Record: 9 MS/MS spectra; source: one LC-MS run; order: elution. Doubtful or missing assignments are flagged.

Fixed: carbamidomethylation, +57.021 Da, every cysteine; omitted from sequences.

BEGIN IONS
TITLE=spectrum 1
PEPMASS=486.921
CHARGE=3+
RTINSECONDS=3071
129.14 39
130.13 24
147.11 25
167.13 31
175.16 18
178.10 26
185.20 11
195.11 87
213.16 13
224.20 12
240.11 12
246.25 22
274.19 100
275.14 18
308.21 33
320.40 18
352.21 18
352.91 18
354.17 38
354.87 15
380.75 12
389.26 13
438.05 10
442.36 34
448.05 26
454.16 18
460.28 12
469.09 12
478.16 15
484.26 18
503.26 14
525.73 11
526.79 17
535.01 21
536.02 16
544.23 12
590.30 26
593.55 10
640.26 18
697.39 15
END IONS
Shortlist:
#1 GHIVEKGES[Phospho]PVVK 99%
Formula: C61H104N17O22P
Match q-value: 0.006
Source protein: Serine/threonine-protein kinase BUR1 (SGV1, P23293)
Stretches of unproven order: G1-H2, E5-S9, P10-V11
Peaks accounted for: 147.11 (y(1)), 246.25 (y(2)), 442.36 (y(4)), 526.79 (y(9)^2), 195.11 (b(2)), 308.21 (b(3)), 129.14 (y(1)-H2O), 697.39 (y(7)-H3PO4), 460.28 (b(9)-H3PO4^2), 167.13 (a(2)), 389.26 (b(4)-H2O or y(7)-H2O^2)

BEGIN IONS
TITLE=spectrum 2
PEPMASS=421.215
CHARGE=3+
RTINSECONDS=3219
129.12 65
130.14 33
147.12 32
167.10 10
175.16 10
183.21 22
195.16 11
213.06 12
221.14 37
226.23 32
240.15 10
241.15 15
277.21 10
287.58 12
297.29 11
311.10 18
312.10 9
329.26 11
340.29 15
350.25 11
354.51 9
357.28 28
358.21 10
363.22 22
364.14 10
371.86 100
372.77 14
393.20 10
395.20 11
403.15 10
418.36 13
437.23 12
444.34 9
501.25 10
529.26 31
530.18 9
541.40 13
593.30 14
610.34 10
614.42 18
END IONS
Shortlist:
#1 QEAPKS[Phospho]PSPLK 95%
Formula: C52H89N14O20P
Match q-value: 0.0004
Source protein: Coronin-like protein (CRN1, Q06440)
Stretches of unproven order: Q1-A3, P4-S6, P9-L10
Peaks accounted for: 147.12 (y(1)), 357.28 (y(3)), 444.34 (y(4)), 541.40 (y(5)), 329.26 (b(3)), 129.12 (y(1)-H2O), 240.15 (b(2)-H2O), 311.10 (b(3)-H2O)

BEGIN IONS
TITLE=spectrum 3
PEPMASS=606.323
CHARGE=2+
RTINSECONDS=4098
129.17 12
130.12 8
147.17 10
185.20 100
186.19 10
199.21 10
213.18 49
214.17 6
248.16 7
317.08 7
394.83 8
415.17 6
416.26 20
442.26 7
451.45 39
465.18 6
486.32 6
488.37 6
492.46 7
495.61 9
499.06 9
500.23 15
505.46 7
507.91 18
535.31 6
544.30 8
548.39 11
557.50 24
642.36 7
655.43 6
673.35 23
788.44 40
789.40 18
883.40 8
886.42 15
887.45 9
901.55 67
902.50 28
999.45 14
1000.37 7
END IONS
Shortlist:
#1 VIIDEKVS[Phospho]TK 85%
#2 VIIDEKVST[Phospho]K 15%
Formula: C50H91N12O20P
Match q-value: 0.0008
Source protein: Oligopeptide transporter 2 (OPT2, Q06593)
Stretches of unproven order: V1-I2, D4-E5, K6-V7
Peaks accounted for (best match): 147.17 (y(1)), 248.16 (y(2)), 415.17 (y(3)), 642.36 (y(5)), 886.42 (y(7)), 999.45 (y(8)), 500.23 (y(8)^2), 213.18 (b(2)), 129.17 (y(1)-H2O), 317.08 (y(3)-H3PO4), 416.26 (y(4)-H3PO4), 544.30 (y(5)-H3PO4), 673.35 (y(6)-H3PO4), 788.44 (y(7)-H3PO4), 394.83 (y(7)-H3PO4^2), 901.55 (y(8)-H3PO4), 451.45 (y(8)-H3PO4^2), 507.91 (y(9)-H3PO4^2), 185.20 (a(2)), 557.50 (precursor-H3PO4^2), 789.40 (y(7)-H3PO4 isotope), 887.45 (y(7) isotope), 902.50 (y(8)-H3PO4 isotope), 1000.37 (y(8) isotope)

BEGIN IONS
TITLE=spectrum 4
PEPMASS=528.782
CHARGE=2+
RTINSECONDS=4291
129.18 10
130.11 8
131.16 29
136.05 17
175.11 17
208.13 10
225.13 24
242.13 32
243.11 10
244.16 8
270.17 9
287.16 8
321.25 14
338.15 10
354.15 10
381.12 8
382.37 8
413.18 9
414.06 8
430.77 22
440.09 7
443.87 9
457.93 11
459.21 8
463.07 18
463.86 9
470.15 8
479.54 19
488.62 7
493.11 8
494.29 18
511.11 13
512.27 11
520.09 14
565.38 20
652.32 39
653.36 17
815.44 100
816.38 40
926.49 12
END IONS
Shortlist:
#1 LQYSAGVYR 99%
Formula: C48H73N13O14
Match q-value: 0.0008
Source protein: Orotidine 5'-phosphate decarboxylase (URA3, P03962)
Stretches of unproven order: L1-Q2, G6-V7
Peaks accounted for: 175.11 (y(1)), 338.15 (y(2)), 494.29 (y(4)), 565.38 (y(5)), 652.32 (y(6)), 815.44 (y(7)), 242.13 (b(2)), 225.13 (b(2)-NH3), 520.09 (precursor-H2O^2), 136.05 (Y immonium), 653.36 (y(6) isotope), 816.38 (y(7) isotope)

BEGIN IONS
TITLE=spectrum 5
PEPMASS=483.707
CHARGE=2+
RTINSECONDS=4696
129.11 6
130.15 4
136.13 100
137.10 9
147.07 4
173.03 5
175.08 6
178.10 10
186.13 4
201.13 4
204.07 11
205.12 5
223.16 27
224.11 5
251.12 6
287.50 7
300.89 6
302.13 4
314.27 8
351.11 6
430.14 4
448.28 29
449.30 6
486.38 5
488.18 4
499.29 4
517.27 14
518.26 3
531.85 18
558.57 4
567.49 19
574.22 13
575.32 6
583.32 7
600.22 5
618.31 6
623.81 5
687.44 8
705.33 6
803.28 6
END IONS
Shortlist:
#1 YSTS[Phospho]PFGK 95%
Formula: C41H60N9O16P
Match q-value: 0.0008
Source protein: Protein SKG3 (SKG3, Q06315)
Stretches of unproven order: T3-S4
Peaks accounted for: 147.07 (y(1)), 204.07 (y(2)), 351.11 (y(3)), 448.28 (y(4)), 803.28 (y(7)), 251.12 (b(2)), 129.11 (y(1)-H2O), 186.13 (y(2)-H2O), 517.27 (y(5)-H3PO4), 618.31 (y(6)-H3PO4), 705.33 (y(7)-H3PO4), 223.16 (a(2)), 449.30 (y(4) isotope)

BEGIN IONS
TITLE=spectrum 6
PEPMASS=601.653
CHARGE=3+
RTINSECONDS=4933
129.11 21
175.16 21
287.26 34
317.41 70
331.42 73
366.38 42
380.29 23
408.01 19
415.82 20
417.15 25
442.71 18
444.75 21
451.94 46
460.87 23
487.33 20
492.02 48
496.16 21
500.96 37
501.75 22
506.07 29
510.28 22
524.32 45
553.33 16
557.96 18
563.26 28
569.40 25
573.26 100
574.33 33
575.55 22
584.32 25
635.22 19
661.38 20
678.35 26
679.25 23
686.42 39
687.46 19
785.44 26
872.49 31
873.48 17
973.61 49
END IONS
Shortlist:
#1 NRAS[Phospho]LHATSVLPSTIR 99%
Formula: C73H128N25O26P
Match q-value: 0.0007
Source protein: Arrestin-related trafficking adapter 6 (ALY1, P36117)
Stretches of unproven order: N1-H6, P12-I15
Peaks accounted for: 175.16 (y(1)), 573.26 (y(5)), 287.26 (y(5)^2), 686.42 (y(6)), 785.44 (y(7)), 872.49 (y(8)), 973.61 (y(9)), 487.33 (y(9)^2), 380.29 (b(6)^2), 415.82 (b(7)^2), 524.32 (b(5)-H3PO4), 661.38 (b(6)-H3PO4), 331.42 (b(6)-H3PO4^2), 417.15 (b(8)-H3PO4^2), 460.87 (b(9)-H3PO4^2), 569.40 (precursor-H3PO4^3), 574.33 (y(5) isotope), 687.46 (y(6) isotope), 873.48 (y(8) isotope)

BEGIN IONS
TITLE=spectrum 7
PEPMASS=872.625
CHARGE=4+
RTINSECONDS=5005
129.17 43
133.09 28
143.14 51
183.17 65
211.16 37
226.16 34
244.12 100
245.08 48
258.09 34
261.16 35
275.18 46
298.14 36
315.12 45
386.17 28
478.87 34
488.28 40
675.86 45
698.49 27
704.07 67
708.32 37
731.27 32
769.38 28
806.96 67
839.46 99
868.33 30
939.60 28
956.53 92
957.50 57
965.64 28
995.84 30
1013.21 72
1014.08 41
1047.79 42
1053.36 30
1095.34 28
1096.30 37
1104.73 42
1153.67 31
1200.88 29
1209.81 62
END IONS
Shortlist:
#1 AADQADESSPLLSPS[Phospho]NS[Phospho]NHPSEHPQQDLNNK 20%
#2 AADQADESSPLLS[Phospho]PSNS[Phospho]NHPSEHPQQDLNNK 15%
#3 AADQADESSPLLS[Phospho]PS[Phospho]NSNHPSEHPQQDLNNK 15%
#4 AADQADESS[Phospho]PLLS[Phospho]PSNSNHPSEHPQQDLNNK 10%
Peaks accounted for (best match): 261.16 (y(2)), 488.28 (y(4)), 731.27 (y(6)), 956.53 (y(8)), 478.87 (y(8)^2), 704.07 (y(12)^2), 1053.36 (y(17)^2), 143.14 (b(2)), 258.09 (b(3)), 386.17 (b(4)), 129.17 (y(1)-H2O), 939.60 (y(8)-NH3), 769.38 (y(20)-H3PO4^3), 1209.81 (y(21)-H3PO4^2), 839.46 (y(21)^3 or y(22)-H3PO4^3), 868.33 (precursor-H2O^4), 957.50 (y(8) isotope)

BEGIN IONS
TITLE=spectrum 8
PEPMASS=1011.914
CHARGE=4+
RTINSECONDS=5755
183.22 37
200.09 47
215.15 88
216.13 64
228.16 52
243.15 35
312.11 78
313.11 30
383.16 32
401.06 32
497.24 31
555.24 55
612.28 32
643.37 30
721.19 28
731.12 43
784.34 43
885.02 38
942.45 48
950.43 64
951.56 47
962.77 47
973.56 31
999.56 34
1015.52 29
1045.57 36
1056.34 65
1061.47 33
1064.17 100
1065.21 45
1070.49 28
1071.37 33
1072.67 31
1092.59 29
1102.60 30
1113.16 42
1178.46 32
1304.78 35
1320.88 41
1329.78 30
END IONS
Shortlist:
#1 ELSANDGCLNTDSDTNININDDDHYS[Phospho]GDDNDGHLTK 85%
Formula: C157H239N48O74PS
Source protein: SNF1-activating kinase 1 (SAK1, P38990)
Stretches of unproven order: E1-L2, S3-A4, N5-I17, N18-I19, N20-S26, G27-D29, N30-D31, G32-K36
Peaks accounted for: 555.24 (y(5)), 784.34 (y(7)), 1071.37 (y(10)), 999.56 (y(17)^2), 1113.16 (y(19)^2), 243.15 (b(2)), 401.06 (b(4)), 721.19 (y(13)-H3PO4^2), 312.11 (b(3)-H2O), 383.16 (b(4)-H2O), 1015.52 (b(19)-H2O^2), 1072.67 (b(20)-H2O^2), 215.15 (a(2)), 942.45 (y(16)^2 or b(9)-H2O), 1056.34 (y(18)^2 or b(10)-H2O)

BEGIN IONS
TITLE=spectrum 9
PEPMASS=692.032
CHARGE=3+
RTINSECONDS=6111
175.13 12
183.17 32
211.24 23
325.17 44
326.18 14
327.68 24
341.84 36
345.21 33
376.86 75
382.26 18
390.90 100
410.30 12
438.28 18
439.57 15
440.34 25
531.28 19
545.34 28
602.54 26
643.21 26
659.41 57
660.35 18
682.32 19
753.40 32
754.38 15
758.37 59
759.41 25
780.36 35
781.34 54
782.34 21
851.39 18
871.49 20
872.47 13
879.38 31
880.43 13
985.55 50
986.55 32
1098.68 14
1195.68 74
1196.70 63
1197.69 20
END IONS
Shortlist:
#1 RGS[Phospho]VYHVPLNIVQADAVR 99%
Formula: C88H145N28O28P
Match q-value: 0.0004
Source protein: Myosin-5 (MYO5, Q04439)
Stretches of unproven order: R1-Y5, V12-Q13, A14-D15, A16-V17
Peaks accounted for: 175.13 (y(1)), 345.21 (y(3)), 531.28 (y(5)), 758.37 (y(7)), 871.49 (y(8)), 985.55 (y(9)), 1098.68 (y(10)), 1195.68 (y(11)), 643.21 (b(5)), 780.36 (b(6)), 390.90 (b(6)^2), 879.38 (b(7)), 602.54 (b(10)^2), 382.26 (b(4)-H3PO4), 682.32 (b(6)-H3PO4), 341.84 (b(6)-H3PO4^2), 781.34 (b(7)-H3PO4), 851.39 (a(7)), 545.34 (b(9)^2 or b(5)-H3PO4), 759.41 (y(7) isotope), 782.34 (b(7)-H3PO4 isotope), 872.47 (y(8) isotope), 880.43 (b(7) isotope), 986.55 (y(9) isotope), 1196.70 (y(11) isotope)

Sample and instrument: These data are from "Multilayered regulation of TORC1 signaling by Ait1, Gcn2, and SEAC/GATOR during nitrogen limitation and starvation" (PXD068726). In terms of species, the sample is from Saccharomyces cerevisiae. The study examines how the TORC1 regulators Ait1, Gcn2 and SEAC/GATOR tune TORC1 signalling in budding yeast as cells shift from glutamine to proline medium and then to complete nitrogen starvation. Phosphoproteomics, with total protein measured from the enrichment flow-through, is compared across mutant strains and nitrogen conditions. The digesting enzyme was trypsin. These spectra were measured on Orbitrap Fusion Lumos. Expect fragment mass errors of up to 0.5 m/z.